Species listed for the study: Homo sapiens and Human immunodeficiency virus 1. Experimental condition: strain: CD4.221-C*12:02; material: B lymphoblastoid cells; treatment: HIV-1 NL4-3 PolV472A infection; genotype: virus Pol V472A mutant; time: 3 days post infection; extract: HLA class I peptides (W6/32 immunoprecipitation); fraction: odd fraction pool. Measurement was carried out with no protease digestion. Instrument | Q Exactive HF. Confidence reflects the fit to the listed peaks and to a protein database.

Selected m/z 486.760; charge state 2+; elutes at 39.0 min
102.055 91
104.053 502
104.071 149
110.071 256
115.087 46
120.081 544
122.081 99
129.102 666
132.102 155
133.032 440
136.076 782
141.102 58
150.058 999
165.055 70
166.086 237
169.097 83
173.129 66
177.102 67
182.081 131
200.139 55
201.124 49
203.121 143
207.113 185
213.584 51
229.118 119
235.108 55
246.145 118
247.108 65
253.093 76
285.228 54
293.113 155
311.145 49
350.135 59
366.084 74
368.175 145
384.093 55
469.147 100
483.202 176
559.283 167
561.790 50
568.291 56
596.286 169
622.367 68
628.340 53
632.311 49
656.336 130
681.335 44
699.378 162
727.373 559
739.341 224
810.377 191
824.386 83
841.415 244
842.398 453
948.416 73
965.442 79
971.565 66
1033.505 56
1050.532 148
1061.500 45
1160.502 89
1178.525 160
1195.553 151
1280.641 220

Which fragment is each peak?
  132.102 y1
  246.145 y2
  201.124 b2
  559.283 b5
  656.336 b6
  727.373 b7
  841.415 b8
  229.118 y2-17
  824.386 b8-17
  173.129 a2
  628.340 a6
  699.378 a7

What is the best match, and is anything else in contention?
SIRDSPANL [0.99]

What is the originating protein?
CMRF35-like molecule 6 (CD300C, Q08708, Homo sapiens), residues 83 to 91; number of other genes with the same peptide: 1.